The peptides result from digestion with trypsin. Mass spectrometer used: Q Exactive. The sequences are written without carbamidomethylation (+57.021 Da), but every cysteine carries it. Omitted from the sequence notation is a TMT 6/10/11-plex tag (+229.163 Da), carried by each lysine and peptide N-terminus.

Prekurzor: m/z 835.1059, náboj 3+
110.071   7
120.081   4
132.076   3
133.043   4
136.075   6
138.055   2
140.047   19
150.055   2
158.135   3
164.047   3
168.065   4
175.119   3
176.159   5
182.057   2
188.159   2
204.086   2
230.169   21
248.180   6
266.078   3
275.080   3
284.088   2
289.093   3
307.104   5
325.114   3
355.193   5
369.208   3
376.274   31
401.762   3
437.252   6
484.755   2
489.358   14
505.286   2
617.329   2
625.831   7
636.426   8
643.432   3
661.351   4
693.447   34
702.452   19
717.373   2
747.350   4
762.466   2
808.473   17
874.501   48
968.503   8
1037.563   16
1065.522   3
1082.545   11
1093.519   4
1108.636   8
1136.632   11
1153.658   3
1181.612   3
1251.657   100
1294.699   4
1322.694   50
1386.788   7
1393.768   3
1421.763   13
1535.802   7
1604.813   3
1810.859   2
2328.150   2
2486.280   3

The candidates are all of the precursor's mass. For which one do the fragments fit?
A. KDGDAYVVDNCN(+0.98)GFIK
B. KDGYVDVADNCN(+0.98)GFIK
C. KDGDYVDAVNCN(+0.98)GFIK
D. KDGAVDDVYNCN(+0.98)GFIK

The answer is C.

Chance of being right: 99%
Peaks accounted for:
120.081: imm(F)
133.043: imm(C(cam))
136.075: imm(Y)
230.169: tag ion
275.080: internal NC
376.274: y1
484.755: y6++
489.358: y2
617.329: b7-H2O++
636.426: y3
693.447: y4
702.452: b2
808.473: y5
874.501: b4
968.503: y6
1037.563: b5
1065.522: y7-NH3
1082.545: y7
1108.636: a6
1136.632: b6
1181.612: y8
1251.657: b7
1294.699: a8
1322.694: b8
1393.768: a9
1421.763: b9
1535.802: b10
1810.859: b12